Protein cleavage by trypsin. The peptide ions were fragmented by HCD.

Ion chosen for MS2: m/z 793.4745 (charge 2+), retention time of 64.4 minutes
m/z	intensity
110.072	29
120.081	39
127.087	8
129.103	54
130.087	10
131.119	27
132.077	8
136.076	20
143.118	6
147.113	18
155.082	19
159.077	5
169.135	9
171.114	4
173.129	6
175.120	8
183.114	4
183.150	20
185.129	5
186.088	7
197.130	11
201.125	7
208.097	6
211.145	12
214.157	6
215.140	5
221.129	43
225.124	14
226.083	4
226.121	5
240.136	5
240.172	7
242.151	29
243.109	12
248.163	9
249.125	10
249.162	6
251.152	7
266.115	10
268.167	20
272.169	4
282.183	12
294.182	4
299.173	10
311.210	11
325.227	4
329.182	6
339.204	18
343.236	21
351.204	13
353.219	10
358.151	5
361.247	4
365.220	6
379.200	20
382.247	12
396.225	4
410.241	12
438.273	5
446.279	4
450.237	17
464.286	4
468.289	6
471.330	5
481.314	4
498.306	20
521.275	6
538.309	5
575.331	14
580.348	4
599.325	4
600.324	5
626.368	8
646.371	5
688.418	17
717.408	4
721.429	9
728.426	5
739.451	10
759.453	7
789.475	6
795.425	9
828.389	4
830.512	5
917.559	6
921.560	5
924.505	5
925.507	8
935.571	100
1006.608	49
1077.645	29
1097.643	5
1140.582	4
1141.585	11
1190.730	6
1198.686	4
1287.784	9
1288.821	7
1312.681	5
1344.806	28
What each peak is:
| m/z | ion |
|---|---|
| 147.113 | y1 +K |
| 248.163 | y2 +T |
| 361.247 | y3 +L |
| 498.306 | y4 +H |
| 626.368 | y5 +Q |
| 739.451 | y6 +L |
| 935.571 | y8 +PV |
| 468.289 | y8++ |
| 1006.608 | y9 +A |
| 1077.645 | y10 +A |
| 1190.730 | y11 +L |
| 1287.784 | y12 +P |
| 1344.806 | y13 +G |
| 242.151 | b2 +LQ |
| 299.173 | b3 +G |
| 396.225 | b4 +P |
| 580.348 | b6 +LA |
| 129.103 | y1-H2O |
| 130.087 | y1-NH3 |
| 343.236 | y3-H2O |
| 917.559 | y8-H2O |
| 728.426 | y14-NH3++ |
| 225.124 | b2-NH3 |
| 379.200 | b4-NH3 |
| 214.157 | a2 |
| 240.136 | internal AAP |
| 268.167 | internal GPL |
| 282.183 | internal PLA |
| 339.204 | internal GPLA |
| 353.219 | internal PLAA |
| 438.273 | internal PVLQ |
| 575.331 | internal PVLQH |
| 688.418 | internal PVLQHL |
| 110.072 | imm. H |
Peptide candidates:
* LQGPLAAPVLQHLTK (confidence 0.99)
Formula: C73H124N20O19
Theoretical neutral mass: 1584.9352 Da
Mass error: -0.5 ppm
Explained intensity: 51%
Backbone bonds with an ion: 12 of 14
Neutral mass: 1584.934 Da
Cleavage: one end was not made by the enzyme
Residues the ladder does not order: L1-Q2, P8-V9